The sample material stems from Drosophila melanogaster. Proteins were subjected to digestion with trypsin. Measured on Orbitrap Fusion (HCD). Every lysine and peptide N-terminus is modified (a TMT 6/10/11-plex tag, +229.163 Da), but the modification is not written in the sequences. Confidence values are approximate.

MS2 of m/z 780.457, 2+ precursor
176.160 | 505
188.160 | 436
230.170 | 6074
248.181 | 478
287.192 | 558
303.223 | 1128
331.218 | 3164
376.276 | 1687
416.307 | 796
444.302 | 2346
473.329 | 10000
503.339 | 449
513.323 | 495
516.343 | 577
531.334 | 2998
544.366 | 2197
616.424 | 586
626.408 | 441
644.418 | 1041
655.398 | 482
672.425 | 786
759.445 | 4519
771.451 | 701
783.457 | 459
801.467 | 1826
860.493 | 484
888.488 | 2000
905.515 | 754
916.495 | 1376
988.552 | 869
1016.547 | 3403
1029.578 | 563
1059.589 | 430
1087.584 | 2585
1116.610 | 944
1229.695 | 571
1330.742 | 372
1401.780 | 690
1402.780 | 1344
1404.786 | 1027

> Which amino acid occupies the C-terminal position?
Lysine, i.e. K.

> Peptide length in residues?
10 residues long.

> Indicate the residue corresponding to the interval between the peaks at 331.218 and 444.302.
The peaks are 113.084 apart, matching leucine or isoleucine (L/I) with residue mass 113.084.

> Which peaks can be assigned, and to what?
- y1, 376.276
- y2, 473.329
- y3, 544.366
- y4, 672.425
- y5, 801.467
- y6, 916.495
- y7, 1029.578
- y8, 1116.610
- y9, 1229.695
- b1, 331.218
- b2, 444.302
- b3, 531.334
- b4, 644.418
- b5, 759.445
- b6, 888.488
- b7, 1016.547
- b8, 1087.584
- y4-17, 655.398
- y5-18, 783.457
- b3-18, 513.323
- b4-18, 626.408
- a1, 303.223
- a2, 416.307
- a3, 503.339
- a4, 616.424
- a6, 860.493
- a7, 988.552
- a8, 1059.589
- parent-18^2, 771.451
- whole tag, 230.170

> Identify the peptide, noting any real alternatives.
TLSIDEQAPK
Estimated probability: 0.99

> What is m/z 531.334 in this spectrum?
It is b3 at m/z 531.334: the first 3 residues (TLS), charge 1+.

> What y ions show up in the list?
y1, y2, y3, y4, y5, y6, y7, y8 and y9.

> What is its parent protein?
Titin (sls, Q9I7U4), residues 7058 to 7067.

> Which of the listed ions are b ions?
b1, b2, b3, b4, b5, b6, b7 and b8.